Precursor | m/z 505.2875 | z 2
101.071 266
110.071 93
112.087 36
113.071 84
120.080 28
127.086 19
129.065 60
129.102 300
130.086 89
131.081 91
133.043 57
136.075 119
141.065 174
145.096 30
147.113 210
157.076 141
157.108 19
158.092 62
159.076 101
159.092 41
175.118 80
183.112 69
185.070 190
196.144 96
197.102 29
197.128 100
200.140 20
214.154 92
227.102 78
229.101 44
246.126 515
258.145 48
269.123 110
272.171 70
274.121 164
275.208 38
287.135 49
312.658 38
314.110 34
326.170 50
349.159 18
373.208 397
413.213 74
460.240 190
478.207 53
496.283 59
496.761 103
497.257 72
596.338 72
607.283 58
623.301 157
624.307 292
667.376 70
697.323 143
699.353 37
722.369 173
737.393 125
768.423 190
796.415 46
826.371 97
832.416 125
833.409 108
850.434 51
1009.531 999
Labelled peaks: 147.11 y(1), 275.21 y(2), 596.34 y(5), 667.38 y(6), 768.42 y(7), 129.10 y(1)-H2O, 130.09 y(1)-NH3, 326.17 b(3)-NH3, 101.07 a(1), 214.15 a(2), 496.28 p-H2O²⁺, 120.08 imm(F)
Match: QITASSFKK, probability 99%
PTMs: none; Formula: C45H76N12O14; Calculated monoisotopic mass: 1008.5604 Da; Intensity explained: 19%; Bond coverage: 5 of 8; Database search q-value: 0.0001; Measured neutral mass: 1008.560 Da; Residues whose order the peaks leave open: Q1-I2, S5-F7

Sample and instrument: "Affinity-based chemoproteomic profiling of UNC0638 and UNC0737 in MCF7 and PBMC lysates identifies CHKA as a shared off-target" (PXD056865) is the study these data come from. Organism: Homo sapiens. Proteins were digested with trypsin. Spectra were acquired on Q Exactive. Fragment peaks have been charge-reduced to 1+ wherever their charge could be determined.